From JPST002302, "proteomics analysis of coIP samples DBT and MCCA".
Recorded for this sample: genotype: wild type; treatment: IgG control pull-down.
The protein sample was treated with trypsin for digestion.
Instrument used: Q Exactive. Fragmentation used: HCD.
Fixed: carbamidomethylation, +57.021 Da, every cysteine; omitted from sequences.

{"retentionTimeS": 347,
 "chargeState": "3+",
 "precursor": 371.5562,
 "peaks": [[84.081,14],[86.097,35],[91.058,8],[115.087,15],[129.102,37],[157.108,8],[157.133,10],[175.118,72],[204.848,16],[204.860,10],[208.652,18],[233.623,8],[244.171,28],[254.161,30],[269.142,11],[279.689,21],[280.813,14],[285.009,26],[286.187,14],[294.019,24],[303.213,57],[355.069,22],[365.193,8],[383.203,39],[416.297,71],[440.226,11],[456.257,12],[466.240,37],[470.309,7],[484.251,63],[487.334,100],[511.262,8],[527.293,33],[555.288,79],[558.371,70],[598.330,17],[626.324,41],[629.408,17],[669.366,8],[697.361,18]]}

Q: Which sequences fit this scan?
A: RPETAAALKR
Probability: 0.99

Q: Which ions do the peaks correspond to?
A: {"immonium K-NH3": 84.081, "immonium L/I": 86.097, "y1-H2O": 157.108, "y1": 175.118, "y3^2+": 208.652, "b4-H2O^2+": 233.623, "y4^2+": 244.171, "b2": 254.161, "b5-H2O^2+": 269.142, "y5^2+": 279.689, "y2-NH3": 286.187, "y2": 303.213, "b3-H2O": 365.193, "b3": 383.203, "y3": 416.297, "a4": 456.257, "b4-H2O": 466.240, "y4-NH3": 470.309, "b4": 484.251, "y4": 487.334, "a5": 527.293, "b5": 555.288, "y5": 558.371, "a6": 598.330, "b6": 626.324, "y6": 629.408, "a7": 669.366, "b7": 697.361}

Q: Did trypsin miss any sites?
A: 1, C-terminal to K9.

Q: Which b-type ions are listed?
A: b2, b3, b4, b5, b6 and b7.

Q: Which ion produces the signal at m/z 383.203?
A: m/z 383.203: b3, the first 3 residues (RPE), charge 1+.

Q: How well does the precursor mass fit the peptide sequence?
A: Calculation gives m/z 371.5560, hence an error of +0.5 ppm.